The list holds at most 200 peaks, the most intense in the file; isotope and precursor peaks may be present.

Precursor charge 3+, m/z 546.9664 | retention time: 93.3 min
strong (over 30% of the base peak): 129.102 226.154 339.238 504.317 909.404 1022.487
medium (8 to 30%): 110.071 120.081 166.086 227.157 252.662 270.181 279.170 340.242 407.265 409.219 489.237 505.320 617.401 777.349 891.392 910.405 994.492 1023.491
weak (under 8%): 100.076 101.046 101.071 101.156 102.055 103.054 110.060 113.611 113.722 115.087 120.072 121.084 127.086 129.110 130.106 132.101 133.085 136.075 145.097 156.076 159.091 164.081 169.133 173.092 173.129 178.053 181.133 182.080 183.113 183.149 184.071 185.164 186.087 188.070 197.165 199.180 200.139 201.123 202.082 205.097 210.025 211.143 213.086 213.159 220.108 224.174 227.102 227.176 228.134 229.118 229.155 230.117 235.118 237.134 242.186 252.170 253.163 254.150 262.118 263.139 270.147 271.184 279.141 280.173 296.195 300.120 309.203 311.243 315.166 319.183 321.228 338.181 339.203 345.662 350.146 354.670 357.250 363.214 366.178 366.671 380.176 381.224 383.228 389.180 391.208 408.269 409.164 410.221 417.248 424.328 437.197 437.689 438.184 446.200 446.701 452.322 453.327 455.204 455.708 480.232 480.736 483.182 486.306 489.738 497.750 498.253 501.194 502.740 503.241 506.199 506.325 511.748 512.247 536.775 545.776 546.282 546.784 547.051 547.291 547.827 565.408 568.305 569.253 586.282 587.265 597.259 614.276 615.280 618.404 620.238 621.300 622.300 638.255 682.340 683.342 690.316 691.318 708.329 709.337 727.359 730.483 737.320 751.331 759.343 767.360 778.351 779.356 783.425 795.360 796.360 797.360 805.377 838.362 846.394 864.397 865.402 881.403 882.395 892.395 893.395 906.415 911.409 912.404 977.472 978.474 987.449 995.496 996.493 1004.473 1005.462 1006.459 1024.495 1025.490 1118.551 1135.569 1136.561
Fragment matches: [(166.086, "y_1 +F"), (279.170, "y_2 +L"), (407.265, "y_3 +K"), (504.317, "y_4 +P"), (252.662, "y_4²⁺"), (617.401, "y_5 +I"), (309.203, "y_5²⁺"), (730.483, "y_6 +L"), (173.092, "b_2 +AT"), (409.219, "b_4 +VH"), (621.300, "b_6 +PD"), (708.329, "b_7 +S"), (354.670, "b_7²⁺"), (795.360, "b_8 +S"), (909.404, "b_9 +N"), (455.204, "b_9²⁺"), (1022.487, "b_10 +L"), (511.748, "b_10²⁺"), (1135.569, "b_11 +I"), (486.306, "y_4-H2O"), (254.150, "b_3-H2O"), (391.208, "b_4-H2O"), (690.316, "b_7-H2O"), (345.662, "b_7-H2O²⁺"), (777.349, "b_8-H2O"), (389.180, "b_8-H2O²⁺"), (891.392, "b_9-H2O"), (446.200, "b_9-H2O²⁺"), (1004.473, "b_10-H2O"), (1005.462, "b_10-NH3"), (502.740, "b_10-H2O²⁺"), (1118.551, "b_11-NH3"), (145.097, "a_2"), (381.224, "a_4"), (881.403, "a_9"), (994.492, "a_10"), (173.129, "internal TV-CO"), (183.113, "internal TV-H2O"), (183.149, "internal IP-CO"), (184.071, "internal SN-H2O"), (199.180, "internal LI-CO"), (200.139, "internal NL-CO"), (201.123, "internal TV"), (202.082, "internal SN"), (211.143, "internal IP"), (213.086, "internal PD"), (226.154, "internal PK"), (227.176, "internal LI"), (228.134, "internal NL"), (235.118, "internal HP"), (237.134, "internal VH"), (242.186, "internal KL"), (300.120, "internal PDS"), (315.166, "internal SNL"), (338.181, "internal TVH"), (339.238, "internal IPK"), (350.146, "internal HPD"), (452.322, "internal LIPK"), (501.194, "internal PDSSN"), (614.276, "internal PDSSNL"), (110.071, "immonium H"), (120.081, "immonium F"), (121.084, "immonium F M+1"), (227.157, "internal PK M+1"), (253.163, "y_4²⁺ M+1"), (280.173, "y_2 M+1"), (340.242, "internal IPK M+1"), (408.269, "y_3 M+1"), (410.221, "b_4 M+1"), (446.701, "b_9-H2O²⁺ M+1"), (453.327, "internal LIPK M+1"), (455.708, "b_9²⁺ M+1"), (505.320, "y_4 M+1"), (506.325, "y_4 M+2"), (512.247, "b_10²⁺ M+1"), (615.280, "internal PDSSNL M+1"), (618.404, "y_5 M+1"), (622.300, "b_6 M+1"), (691.318, "b_7-H2O M+1"), (709.337, "b_7 M+1"), (778.351, "b_8-H2O M+1"), (779.356, "b_8-H2O M+2"), (796.360, "b_8 M+1"), (797.360, "b_8 M+2"), (892.395, "b_9-H2O M+1"), (893.395, "b_9-H2O M+2"), (910.405, "b_9 M+1"), (911.409, "b_9 M+2"), (995.496, "a_10 M+1"), (996.493, "a_10 M+2"), (1006.459, "b_10-NH3 M+1"), (1023.491, "b_10 M+1"), (1024.495, "b_10 M+2"), (1025.490, "b_10 M+3")]
Possible identities: {"ATVHPDSSNLIPKLF": 0.99}
PTMs: none
Formula: C75H119N19O22
Theoretical neutral mass: 1637.8777 Da
Precursor error: -0.2 ppm
Explained intensity: 76%
Bonds covered: 11 of 14
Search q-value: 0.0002
Protein match: Sideroflexin-4 (SFXN4, Q6P4A7)
Location: 94-108
Organism: Homo sapiens
Residues the ladder does not order: A1-T2, V3-H4, P5-D6

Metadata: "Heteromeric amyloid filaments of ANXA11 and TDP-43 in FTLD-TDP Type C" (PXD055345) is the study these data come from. Sample: Homo sapiens. Sample conditions: material: prefrontal cortex, sarkosyl-insoluble filament extract; clinical group: FTLD-TDP type C; extract: sarkosyl-insoluble, chymotrypsin digest; fraction: 2. Peptides were produced with chymotrypsin as the protease. Fragmentation by HCD; spectra measured on Q Exactive Plus.